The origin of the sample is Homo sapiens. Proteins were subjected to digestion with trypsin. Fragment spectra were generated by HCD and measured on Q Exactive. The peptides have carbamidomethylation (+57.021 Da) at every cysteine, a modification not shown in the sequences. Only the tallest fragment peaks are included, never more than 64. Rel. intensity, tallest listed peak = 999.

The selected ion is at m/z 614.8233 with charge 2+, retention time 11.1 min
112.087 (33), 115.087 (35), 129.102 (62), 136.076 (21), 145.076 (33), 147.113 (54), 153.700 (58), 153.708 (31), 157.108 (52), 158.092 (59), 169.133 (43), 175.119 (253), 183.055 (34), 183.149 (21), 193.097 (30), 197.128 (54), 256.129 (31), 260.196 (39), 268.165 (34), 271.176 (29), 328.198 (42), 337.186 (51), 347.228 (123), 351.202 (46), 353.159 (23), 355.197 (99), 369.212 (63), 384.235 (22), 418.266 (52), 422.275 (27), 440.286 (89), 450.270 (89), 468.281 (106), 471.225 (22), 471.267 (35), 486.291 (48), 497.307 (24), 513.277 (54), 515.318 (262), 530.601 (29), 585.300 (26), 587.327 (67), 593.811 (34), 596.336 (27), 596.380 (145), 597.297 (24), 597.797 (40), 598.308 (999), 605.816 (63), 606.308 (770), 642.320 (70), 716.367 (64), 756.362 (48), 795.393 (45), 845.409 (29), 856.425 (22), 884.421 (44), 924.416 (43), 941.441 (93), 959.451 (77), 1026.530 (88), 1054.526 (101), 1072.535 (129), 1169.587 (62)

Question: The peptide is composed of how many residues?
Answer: Residues: 10.

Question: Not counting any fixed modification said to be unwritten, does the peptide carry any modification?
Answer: No, none.

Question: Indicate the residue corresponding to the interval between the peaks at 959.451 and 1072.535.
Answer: They sit 113.084 apart, and that matches leucine or isoleucine (L/I) (residue mass 113.084).

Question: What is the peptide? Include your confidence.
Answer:
* RLNEENQGLR	99%

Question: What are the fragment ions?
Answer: 606.308 = p-NH3++ | 175.119 = y1 | 1072.535 = y9 | 1054.526 = b9 | 941.441 = b8 | 1026.530 = a9 | 959.451 = y8 | 642.320 = b5 | 587.327 = y5 | 716.367 = y6 | 605.816 = p-H2O++ | 158.092 = y1-NH3 | 513.277 = b4 | 157.108 = y1-H2O | 756.362 = b6 | 884.421 = b7 | 924.416 = b8-NH3 | 328.198 = y3-NH3 | 112.087 = imm R-NH3 | 271.176 = y2-NH3 | 845.409 = y7 | 471.225 = b8++ | 384.235 = b3 | 856.425 = a7

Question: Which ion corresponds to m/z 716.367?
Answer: The peak at m/z 716.367 is the ion y6, which here means the last 6 residues (ENQGLR), charge 1+.

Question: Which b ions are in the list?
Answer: b3, b4, b5, b6, b7, b8 and b9.

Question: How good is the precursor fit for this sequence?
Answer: By calculation the m/z is 614.8233, which means an error of 0.0 ppm.

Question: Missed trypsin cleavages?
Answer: 1, on the C-terminal side of R1.